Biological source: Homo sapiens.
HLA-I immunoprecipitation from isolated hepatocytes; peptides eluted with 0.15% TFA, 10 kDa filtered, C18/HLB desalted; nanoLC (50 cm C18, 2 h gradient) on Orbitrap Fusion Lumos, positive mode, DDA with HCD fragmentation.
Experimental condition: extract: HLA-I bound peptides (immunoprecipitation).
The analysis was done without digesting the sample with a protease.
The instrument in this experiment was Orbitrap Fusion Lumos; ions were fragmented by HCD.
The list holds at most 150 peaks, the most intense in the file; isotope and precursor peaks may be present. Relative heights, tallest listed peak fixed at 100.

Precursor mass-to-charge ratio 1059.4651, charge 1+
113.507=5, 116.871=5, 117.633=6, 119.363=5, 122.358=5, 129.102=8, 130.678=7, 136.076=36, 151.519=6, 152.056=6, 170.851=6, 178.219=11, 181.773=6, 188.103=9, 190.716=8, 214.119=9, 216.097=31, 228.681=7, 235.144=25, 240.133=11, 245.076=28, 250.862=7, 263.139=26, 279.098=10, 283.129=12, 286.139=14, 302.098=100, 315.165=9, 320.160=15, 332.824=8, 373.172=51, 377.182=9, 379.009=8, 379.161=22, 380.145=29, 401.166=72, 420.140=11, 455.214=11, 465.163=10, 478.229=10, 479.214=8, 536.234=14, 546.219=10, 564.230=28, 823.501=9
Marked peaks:
immonium Y 136.08
int(NT-CO) 188.10
int(VN) 214.12
int(NT) 216.10
int(VY-CO) 235.14
b2+ 245.08
int(VY) 263.14
y2+ 283.13
int(EGV) 286.14
b3+ 302.10
int(VNT) 315.17
int(GVY) 320.16
a4+ 373.17
int(YVN) 377.18
y3-H2O+ 379.16
b4+ 401.17
y4-H2O+ 478.23
y4-NH3+ 479.21
a5+ 536.23
b5-H2O+ 546.22
b5+ 564.23
Proposed sequence: DEGVYVNTY
Conf.: 99%
Mods: none | Precursor error: +2.0 ppm | Bond coverage: 5 of 8 | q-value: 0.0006 | Precursor neutral mass: 1058.458 Da